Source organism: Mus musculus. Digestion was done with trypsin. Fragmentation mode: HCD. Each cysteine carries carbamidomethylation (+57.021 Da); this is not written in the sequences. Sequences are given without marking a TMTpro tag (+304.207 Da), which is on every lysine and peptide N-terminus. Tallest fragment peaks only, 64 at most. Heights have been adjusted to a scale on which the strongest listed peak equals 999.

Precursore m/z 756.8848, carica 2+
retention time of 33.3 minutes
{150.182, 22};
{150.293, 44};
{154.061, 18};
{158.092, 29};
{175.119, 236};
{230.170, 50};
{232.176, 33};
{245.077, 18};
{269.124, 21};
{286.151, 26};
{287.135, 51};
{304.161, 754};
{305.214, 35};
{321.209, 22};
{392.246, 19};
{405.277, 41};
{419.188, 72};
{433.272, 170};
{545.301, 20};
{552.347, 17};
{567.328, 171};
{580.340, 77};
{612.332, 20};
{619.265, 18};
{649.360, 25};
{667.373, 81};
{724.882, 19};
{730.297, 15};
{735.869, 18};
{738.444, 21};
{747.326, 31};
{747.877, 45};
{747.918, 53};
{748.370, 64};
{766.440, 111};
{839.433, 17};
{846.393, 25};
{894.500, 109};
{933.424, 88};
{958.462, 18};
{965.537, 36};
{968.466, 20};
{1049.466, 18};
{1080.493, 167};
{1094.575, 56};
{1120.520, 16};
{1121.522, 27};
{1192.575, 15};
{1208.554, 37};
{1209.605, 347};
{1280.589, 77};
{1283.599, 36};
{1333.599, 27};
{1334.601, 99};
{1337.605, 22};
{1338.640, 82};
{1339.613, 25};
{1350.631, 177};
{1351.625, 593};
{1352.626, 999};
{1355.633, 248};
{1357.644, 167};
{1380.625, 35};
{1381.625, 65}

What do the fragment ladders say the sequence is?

Precursor neutral mass is 1511.755 Da (m/z 756.8848, charge state 2+).

y ladder, starting at 19.018 for water plus a proton, read from the C-terminus:
y1 175.119: +156.101 = R
y2 304.161: +129.042 = E
y3 419.188: +115.027 = D
y5 619.265: +200.077 = perhaps A + E (order unknown)
y6 747.326: +128.061 = Q
y7 846.393: +99.067 = V
y8 933.424: +87.031 = S
y9 1080.493: +147.069 = F
The whole peptide (MH+) lies 432.27 above the last y ion, matching Q with the terminal +304.21

In the b series, reading runs from the N-terminus and begins at a proton (1.007):
b1 433.272: +432.265 = Q with the terminal +304.21
b2 580.340: +147.068 = F
b3 667.373: +87.033 = S
b4 766.440: +99.067 = V
b5 894.500: +128.060 = Q
b6 965.537: +71.037 = A
b7 1094.575: +129.038 = E
b8 1209.605: +115.030 = D
b9 1338.640: +129.035 = E
From the last b ion to the whole peptide (MH+ - H2O): 156.11 = R

Sequence matched: QFSVQAEDER (theoretical mass 1511.754 Da).

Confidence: 99%
Fragment assignments: 158.092 (y1-NH3) | 175.119 (y1) | 245.077 (internal-ED) | 286.151 (y2-H2O) | 287.135 (y2-NH3) | 304.161 (y2) | 305.214 (whole tag) | 405.277 (a1) | 419.188 (y3) | 433.272 (b1) | 552.347 (a2) | 580.340 (b2) | 619.265 (y5) | 649.360 (b3-H2O) | 667.373 (b3) | 730.297 (y6-NH3) | 738.444 (a4) | 747.326 (y6) | 747.877 (precursor-H2O²⁺) | 748.370 (precursor-NH3²⁺) | 766.440 (b4) | 846.393 (y7) | 894.500 (b5) | 933.424 (y8) | 965.537 (b6) | 1080.493 (y9) | 1094.575 (b7) | 1192.575 (b8-NH3) | 1209.605 (b8) | 1338.640 (b9)